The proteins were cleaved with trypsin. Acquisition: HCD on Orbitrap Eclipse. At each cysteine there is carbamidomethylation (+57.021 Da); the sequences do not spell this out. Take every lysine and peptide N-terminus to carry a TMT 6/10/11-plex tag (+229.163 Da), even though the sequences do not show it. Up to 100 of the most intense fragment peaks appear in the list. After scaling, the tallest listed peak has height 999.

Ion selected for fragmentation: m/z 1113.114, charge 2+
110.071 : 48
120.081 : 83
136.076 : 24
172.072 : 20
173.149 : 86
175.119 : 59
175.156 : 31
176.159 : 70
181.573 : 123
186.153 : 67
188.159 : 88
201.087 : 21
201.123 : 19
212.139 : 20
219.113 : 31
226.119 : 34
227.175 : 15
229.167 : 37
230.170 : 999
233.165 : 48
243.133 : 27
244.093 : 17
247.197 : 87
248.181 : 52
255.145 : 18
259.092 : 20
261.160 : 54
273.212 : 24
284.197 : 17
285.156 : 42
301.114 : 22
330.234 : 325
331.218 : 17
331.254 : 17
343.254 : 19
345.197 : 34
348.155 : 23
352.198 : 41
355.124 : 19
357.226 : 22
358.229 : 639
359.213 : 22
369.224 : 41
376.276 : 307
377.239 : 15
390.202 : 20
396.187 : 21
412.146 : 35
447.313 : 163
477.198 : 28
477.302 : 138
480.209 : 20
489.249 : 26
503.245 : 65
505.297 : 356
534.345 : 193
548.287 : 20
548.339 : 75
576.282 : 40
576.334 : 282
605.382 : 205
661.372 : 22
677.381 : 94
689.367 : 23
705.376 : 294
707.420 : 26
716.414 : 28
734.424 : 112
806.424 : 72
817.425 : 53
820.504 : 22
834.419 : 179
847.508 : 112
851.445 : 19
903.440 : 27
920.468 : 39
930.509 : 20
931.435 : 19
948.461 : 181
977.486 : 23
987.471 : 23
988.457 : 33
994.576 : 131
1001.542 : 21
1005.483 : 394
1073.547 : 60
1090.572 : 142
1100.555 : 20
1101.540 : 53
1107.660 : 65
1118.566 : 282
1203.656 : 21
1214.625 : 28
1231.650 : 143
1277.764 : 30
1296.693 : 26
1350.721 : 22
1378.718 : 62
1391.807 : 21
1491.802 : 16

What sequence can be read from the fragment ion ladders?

Neutral precursor mass: 2224.213 Da, from m/z 1113.114 at charge 2+.

Stepping through the y ions from the C-terminus, beginning from water plus a proton (19.018):
y1 376.276: +357.258 = K(+229.16)
y2 447.313: +71.037 = A
y3 534.345: +87.032 = S
y4 605.382: +71.037 = A
y5 734.424: +129.042 = E
y6 847.508: +113.084 = L/I
y7 994.576: +147.068 = F
y8 1107.660: +113.084 = L/I
y10 1277.764: +170.104 = possibly A + V, or G + L/I
y11 1391.807: +114.043 = N
Spacing between the final y ion and MH+: 833.41 = a gap that this step does not resolve

Stepping through the b ions from the N-terminus, beginning from a proton (1.007):
b1 358.229: +357.222 = Q with the terminal +229.16
b2 505.297: +147.068 = F
b3 576.334: +71.037 = A
b4 705.376: +129.042 = E
b5 834.419: +129.043 = E
b6 948.461: +114.042 = N
b7 1005.483: +57.022 = G
b8 1118.566: +113.083 = L/I
b9 1231.650: +113.084 = L/I
b10 1378.718: +147.068 = F
b11 1491.802: +113.084 = L/I

Calculated mass 2224.215 Da; matched peptide QFAEENGLLFLEASAK. The steps do not tell L from I, so the letters chosen there are not shown by the ladders.

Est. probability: 99%
Marked peaks: 120.081 -> imm(F) | 172.072 -> int. NG | 201.087 -> int. AE | 219.113 -> int. FA | 227.175 -> int. LL | 230.170 -> tag ion | 233.165 -> int. LF-CO | 243.133 -> int. LE | 244.093 -> int. EN | 259.092 -> int. EE | 261.160 -> int. LF | 284.197 -> int. GLL | 285.156 -> int. NGL | 301.114 -> int. ENG | 330.234 -> a1 | 348.155 -> int. FAE | 358.229 -> b1 | 376.276 -> y1 | 390.202 -> int. FLE | 447.313 -> y2 | 477.198 -> int. FAEE | 477.302 -> a2 | 505.297 -> b2 | 534.345 -> y3 | 548.339 -> a3 | 576.334 -> b3 | 605.382 -> y4 | 677.381 -> a4 | 705.376 -> b4 | 716.414 -> y5-H2O | 734.424 -> y5 | 806.424 -> a5 | 834.419 -> b5 | 847.508 -> y6 | 920.468 -> a6 | 931.435 -> b6-NH3 | 948.461 -> b6 | 977.486 -> a7 | 987.471 -> b7-H2O | 988.457 -> b7-NH3 | 994.576 -> y7 | 1005.483 -> b7 | 1090.572 -> a8 | 1100.555 -> b8-H2O | 1101.540 -> b8-NH3 | 1107.660 -> y8 | 1118.566 -> b8 | 1203.656 -> a9 | 1214.625 -> b9-NH3 | 1231.650 -> b9 | 1277.764 -> y10 | 1350.721 -> a10 | 1378.718 -> b10 | 1391.807 -> y11 | 1491.802 -> b11
Apparently also in the isolation window: DGSSIQIAFEEIPQLPPR [z=2] - 175.119 -> y1 | 369.224 -> y3 | 489.249 -> b3 | 576.282 -> b4 | 689.367 -> b5 | 707.420 -> y6 | 817.425 -> b6 | 820.504 -> y7 | 930.509 -> b7 | 1001.542 -> b8 | 1296.693 -> y11